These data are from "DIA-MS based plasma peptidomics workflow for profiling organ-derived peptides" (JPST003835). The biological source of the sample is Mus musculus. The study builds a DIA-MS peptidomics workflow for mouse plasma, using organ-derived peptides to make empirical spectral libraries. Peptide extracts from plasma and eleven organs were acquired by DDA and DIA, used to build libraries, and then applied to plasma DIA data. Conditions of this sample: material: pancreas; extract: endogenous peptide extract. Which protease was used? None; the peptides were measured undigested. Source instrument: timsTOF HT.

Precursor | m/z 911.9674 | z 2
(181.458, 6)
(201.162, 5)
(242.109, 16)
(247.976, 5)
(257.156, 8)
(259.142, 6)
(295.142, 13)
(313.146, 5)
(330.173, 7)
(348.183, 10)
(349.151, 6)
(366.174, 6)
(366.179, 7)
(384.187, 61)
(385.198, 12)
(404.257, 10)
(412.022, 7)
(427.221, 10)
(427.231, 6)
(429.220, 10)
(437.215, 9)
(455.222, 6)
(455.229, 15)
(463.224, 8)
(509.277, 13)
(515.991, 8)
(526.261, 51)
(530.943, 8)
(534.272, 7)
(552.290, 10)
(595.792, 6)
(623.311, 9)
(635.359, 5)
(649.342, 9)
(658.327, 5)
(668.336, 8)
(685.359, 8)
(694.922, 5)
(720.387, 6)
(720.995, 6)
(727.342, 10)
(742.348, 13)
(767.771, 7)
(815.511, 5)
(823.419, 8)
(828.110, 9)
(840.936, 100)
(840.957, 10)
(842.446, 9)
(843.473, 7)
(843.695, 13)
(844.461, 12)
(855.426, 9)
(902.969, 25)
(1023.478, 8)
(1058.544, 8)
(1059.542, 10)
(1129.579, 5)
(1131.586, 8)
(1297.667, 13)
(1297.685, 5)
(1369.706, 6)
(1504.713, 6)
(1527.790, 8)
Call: AAPGSAAPAAGSAPAAAEEKK
Certainty: 0.90
PTMs: none | Elemental formula: C77H127N23O28 | Error: -1.0 ppm | Intensity explained: 47% | Precursor neutral mass: 1821.920 Da | Residues whose order the peaks leave open: P3-S5, G11-A13, P14-E18, E19-K21
Peak identities: y3 = 404.257, y8 = 843.473, y11 = 1058.544, y12 = 1129.579, y14 = 1297.667, y14++ = 649.342, y16++ = 720.387, y19++ = 840.936, b5 = 384.187, b6 = 455.222, b7 = 526.261, b8 = 623.311, b5-H2O = 366.179, b6-H2O = 437.215, b14-H2O = 1059.542, a6 = 427.231, parent-H2O++ = 902.969